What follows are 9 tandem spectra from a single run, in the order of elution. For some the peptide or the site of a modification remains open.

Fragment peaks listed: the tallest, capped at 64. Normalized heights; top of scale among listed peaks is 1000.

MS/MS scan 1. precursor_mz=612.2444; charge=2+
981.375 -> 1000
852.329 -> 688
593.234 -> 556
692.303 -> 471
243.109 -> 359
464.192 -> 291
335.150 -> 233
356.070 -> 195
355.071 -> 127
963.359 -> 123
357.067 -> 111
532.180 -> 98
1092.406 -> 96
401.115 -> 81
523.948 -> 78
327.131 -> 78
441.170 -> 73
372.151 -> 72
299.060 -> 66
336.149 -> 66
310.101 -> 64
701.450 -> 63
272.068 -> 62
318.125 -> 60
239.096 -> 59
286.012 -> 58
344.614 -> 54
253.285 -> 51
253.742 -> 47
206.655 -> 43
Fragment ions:
335.150	y(2) +C(+57.02)R
464.192	y(3) +E
593.234	y(4) +E
692.303	y(5) +V
852.329	y(6) +C(+57.02)
981.375	y(7) +E
243.109	b(2) +(+57.02)-GQ
372.151	b(3) +E
532.180	b(4) +C(+57.02)
318.125	y(2)-NH3
963.359	y(7)-H2O
1092.406	y(8)-NH3
Top candidate: (+57.02)-GQEC(+57.02)VEEC(+57.02)R
Estimated probability: 75%
Competing matches: something else [25%]

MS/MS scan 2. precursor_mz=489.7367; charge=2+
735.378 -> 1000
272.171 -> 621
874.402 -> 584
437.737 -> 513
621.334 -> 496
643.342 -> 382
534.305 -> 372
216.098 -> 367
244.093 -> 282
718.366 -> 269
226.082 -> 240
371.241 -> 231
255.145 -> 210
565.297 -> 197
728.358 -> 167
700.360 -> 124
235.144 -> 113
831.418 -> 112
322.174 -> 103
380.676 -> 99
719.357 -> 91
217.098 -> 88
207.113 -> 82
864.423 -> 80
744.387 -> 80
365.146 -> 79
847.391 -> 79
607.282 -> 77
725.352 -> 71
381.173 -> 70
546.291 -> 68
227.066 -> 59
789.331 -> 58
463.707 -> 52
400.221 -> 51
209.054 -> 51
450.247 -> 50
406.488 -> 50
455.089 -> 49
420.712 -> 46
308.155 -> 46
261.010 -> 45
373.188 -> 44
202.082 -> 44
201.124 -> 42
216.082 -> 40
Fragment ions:
272.171	y(2) +PR
371.241	y(3) +V
534.305	y(4) +Y
621.334	y(5) +S
735.378	y(6) +N
864.423	y(7) +E
244.093	b(2) +NE
255.145	y(2)-NH3
847.391	y(7)-NH3
226.082	b(2)-H2O
227.066	b(2)-NH3
216.098	a(2)
202.082	internal NS
365.146	internal NSY
Top candidate: NENSYVPR
Estimated probability: 99%

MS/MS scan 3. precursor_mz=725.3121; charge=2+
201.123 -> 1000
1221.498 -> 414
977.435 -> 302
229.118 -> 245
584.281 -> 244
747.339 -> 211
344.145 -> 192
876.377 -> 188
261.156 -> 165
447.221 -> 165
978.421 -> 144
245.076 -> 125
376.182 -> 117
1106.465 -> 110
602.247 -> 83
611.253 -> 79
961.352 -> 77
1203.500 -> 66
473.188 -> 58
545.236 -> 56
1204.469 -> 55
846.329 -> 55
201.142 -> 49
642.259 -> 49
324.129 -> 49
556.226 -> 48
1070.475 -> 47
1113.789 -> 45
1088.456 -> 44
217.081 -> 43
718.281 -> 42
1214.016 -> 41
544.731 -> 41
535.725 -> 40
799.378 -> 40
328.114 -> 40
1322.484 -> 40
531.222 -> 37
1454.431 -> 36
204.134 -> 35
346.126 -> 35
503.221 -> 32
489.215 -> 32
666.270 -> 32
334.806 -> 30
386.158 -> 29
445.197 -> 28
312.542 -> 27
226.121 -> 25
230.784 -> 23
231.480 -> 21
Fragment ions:
204.134	y(2) +GK
261.156	y(3) +G
376.182	y(4) +D
447.221	y(5) +A
584.281	y(6) +H
747.339	y(7) +Y
876.377	y(8) +E
977.435	y(9) +T
489.215	y(9)(2+)
1106.465	y(10) +E
1221.498	y(11) +D
611.253	y(11)(2+)
229.118	b(2) +DI
344.145	b(3) +D
473.188	b(4) +E
1088.456	y(10)-H2O
544.731	y(10)-H2O(2+)
545.236	y(10)-NH3(2+)
1203.500	y(11)-H2O
1204.469	y(11)-NH3
602.247	y(11)-H2O(2+)
556.226	b(5)-H2O
201.123	a(2)
217.081	internal DE-CO
245.076	internal DE
324.129	internal HAD
328.114	internal DET-H2O
346.126	internal DET
531.222	internal TEYH
Top candidate: DIDETEYHADGGK
Estimated probability: 99%

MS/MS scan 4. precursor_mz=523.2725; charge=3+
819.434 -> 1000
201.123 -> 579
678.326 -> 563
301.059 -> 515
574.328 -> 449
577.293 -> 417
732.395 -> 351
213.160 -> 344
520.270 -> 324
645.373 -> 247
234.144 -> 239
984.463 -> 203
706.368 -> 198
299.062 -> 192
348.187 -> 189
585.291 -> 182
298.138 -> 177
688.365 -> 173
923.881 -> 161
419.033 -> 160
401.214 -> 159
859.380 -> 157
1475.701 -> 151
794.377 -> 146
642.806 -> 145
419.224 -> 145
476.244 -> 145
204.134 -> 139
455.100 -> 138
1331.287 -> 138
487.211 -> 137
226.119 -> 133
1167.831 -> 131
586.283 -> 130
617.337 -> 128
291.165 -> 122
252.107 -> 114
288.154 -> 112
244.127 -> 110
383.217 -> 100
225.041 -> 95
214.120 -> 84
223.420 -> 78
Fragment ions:
234.144	y(2) +SK
348.187	y(3) +N
419.224	y(4) +A
520.270	y(5) +T
706.368	y(7) +SV
984.463	y(9) +DY
585.291	y(10)(2+) +K(+57.02)
642.806	y(11)(2+) +D
678.326	y(12)(2+) +A
213.160	b(2) +IV
401.214	y(4)-H2O
688.365	y(7)-H2O
288.154	internal SVT
487.211	internal ADK(+57.02)D
Top candidate: IVADK(+57.02)DYSVTANSK
Estimated probability: 70%
Competing matches: something else [30%]

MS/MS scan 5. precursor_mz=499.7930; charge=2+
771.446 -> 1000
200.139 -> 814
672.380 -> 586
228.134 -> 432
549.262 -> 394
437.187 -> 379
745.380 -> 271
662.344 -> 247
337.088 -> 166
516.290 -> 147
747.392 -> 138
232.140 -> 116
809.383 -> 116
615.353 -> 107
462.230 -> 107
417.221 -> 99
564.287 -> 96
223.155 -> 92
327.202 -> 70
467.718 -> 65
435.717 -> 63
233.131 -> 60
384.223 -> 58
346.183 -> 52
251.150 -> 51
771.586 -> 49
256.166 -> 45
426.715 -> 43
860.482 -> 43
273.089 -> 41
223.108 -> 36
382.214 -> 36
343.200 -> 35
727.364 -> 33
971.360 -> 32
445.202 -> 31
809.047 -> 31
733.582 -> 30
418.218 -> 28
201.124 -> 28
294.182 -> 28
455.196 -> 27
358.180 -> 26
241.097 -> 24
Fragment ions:
232.140	y(2) +GR
346.183	y(4) +GG
417.221	y(5) +A
516.290	y(6) +V
615.353	y(7) +V
672.380	y(8) +G
771.446	y(9) +V
228.134	b(2) +(+57.02)-AV
327.202	b(3) +V
384.223	b(4) +G
200.139	a(2)
256.166	internal VVG
Top candidate: (+57.02)-AVVGVVAGGGR
Estimated probability: 70%
Competing matches: something else [30%]

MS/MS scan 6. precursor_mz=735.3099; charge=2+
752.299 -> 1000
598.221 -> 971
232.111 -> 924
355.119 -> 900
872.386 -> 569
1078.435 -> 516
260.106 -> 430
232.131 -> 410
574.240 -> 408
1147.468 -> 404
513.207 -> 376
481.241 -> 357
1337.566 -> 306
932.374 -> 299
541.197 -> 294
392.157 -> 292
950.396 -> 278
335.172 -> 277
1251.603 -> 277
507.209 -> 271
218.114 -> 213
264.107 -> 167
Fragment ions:
232.131	y(2) +VN
392.157	y(3) +C(+57.02)
872.386	y(8)
355.119	b(3) +GHC(+57.02)
541.197	b(4) +W
598.221	b(5) +G
752.299	b(7) +PG
950.396	b(9) +PT
1078.435	b(10) +Q
1337.566	b(12) +C(+57.02)V
932.374	b(9)-H2O
513.207	a(4)
232.111	internal C(+57.02)V-CO
260.106	internal C(+57.02)V
481.241	internal PGPTQ
Top candidate: GHC(+57.02)WGPGPTQC(+57.02)VN
Estimated probability: 99%

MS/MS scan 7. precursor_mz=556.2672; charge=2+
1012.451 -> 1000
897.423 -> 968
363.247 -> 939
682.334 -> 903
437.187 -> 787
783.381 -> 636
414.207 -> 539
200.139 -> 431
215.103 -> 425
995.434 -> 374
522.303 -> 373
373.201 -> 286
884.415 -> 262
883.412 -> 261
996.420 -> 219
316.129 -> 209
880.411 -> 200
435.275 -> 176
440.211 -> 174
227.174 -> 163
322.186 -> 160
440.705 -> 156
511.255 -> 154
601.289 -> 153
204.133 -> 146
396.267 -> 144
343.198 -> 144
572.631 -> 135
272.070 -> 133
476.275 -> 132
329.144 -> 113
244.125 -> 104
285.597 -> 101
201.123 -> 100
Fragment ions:
322.186	y(2) +FR
435.275	y(3) +L
522.303	y(4) +S
682.334	y(5) +C(+57.02)
783.381	y(6) +T
897.423	y(7) +N
1012.451	y(8) +D
215.103	b(2) +VD
329.144	b(3) +N
440.211	y(7)-H2O(2+)
440.705	y(7)-NH3(2+)
201.123	internal SL
Top candidate: VDNTC(+57.02)SLFR
Estimated probability: 99%

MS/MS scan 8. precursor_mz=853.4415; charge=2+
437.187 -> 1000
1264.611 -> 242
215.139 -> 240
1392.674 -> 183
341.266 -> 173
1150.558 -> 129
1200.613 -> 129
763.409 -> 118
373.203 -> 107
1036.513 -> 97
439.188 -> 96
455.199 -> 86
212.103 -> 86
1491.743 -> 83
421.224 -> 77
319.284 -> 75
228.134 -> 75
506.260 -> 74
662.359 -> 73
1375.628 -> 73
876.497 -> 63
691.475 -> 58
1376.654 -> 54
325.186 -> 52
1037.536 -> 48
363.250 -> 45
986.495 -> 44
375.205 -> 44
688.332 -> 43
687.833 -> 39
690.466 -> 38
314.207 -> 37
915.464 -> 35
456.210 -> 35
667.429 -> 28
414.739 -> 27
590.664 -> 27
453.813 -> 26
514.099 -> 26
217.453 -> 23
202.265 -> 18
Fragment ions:
506.260	y(4)
662.359	y(5) +R
763.409	y(6) +T
876.497	y(7) +L
1036.513	y(8) +C(+57.02)
1150.558	y(9) +N
1264.611	y(10) +N
1392.674	y(11) +Q
1491.743	y(12) +V
215.139	b(2) +TL
314.207	b(3) +V
1200.613	b(10)
1375.628	y(11)-NH3
687.833	y(11)-H2O(2+)
688.332	y(11)-NH3(2+)
212.103	internal PN
228.134	internal VQ
325.186	internal PNI
Top candidate: TLVQNNC(+57.02)LTRPNIY
Estimated probability: 99%

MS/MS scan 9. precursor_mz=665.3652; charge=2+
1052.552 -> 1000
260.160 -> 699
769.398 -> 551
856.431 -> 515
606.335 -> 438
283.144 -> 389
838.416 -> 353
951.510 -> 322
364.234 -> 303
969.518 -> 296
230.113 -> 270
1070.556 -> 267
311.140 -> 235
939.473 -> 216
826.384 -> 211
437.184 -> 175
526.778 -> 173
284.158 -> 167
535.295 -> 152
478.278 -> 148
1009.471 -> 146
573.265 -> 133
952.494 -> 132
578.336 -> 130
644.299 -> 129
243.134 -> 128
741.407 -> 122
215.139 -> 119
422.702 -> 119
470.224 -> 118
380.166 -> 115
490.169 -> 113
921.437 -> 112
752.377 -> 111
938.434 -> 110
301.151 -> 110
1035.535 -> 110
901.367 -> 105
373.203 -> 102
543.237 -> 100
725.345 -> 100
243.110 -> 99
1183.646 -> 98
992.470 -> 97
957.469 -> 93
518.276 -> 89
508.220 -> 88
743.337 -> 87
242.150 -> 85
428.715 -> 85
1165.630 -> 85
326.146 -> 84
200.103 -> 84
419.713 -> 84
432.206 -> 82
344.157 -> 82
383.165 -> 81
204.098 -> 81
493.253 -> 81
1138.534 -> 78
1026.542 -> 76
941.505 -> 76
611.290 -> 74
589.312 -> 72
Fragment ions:
260.160	y(2) +LQ
364.234	b(3) +ILH
478.278	b(4) +N
535.295	b(5) +G
606.335	b(6) +A
769.398	b(7) +Y
856.431	b(8) +S
428.715	b(8)(2+)
969.518	b(9) +L
1070.556	b(10) +T
1183.646	b(11) +L
242.150	y(2)-H2O
243.134	y(2)-NH3
518.276	b(5)-NH3
589.312	b(6)-NH3
752.377	b(7)-NH3
838.416	b(8)-H2O
419.713	b(8)-H2O(2+)
951.510	b(9)-H2O
952.494	b(9)-NH3
1052.552	b(10)-H2O
526.778	b(10)-H2O(2+)
1165.630	b(11)-H2O
741.407	a(7)
215.139	internal LT
243.110	internal NGA
380.166	internal HNGA
Top candidate: ILHNGAYSLTLQ
Estimated probability: 99%

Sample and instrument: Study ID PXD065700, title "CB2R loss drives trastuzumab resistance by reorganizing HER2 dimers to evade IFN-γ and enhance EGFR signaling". The analysed material came from Homo sapiens. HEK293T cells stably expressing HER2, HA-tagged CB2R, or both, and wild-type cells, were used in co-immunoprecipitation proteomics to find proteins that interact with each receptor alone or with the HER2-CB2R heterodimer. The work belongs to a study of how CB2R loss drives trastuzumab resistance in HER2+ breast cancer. Recorded for this sample: strain: HEK293T; material: cells; genotype: HER2 and HA-CB2R overexpression. Cleaved with trypsin. Fragment spectra were generated by HCD and measured on Q Exactive.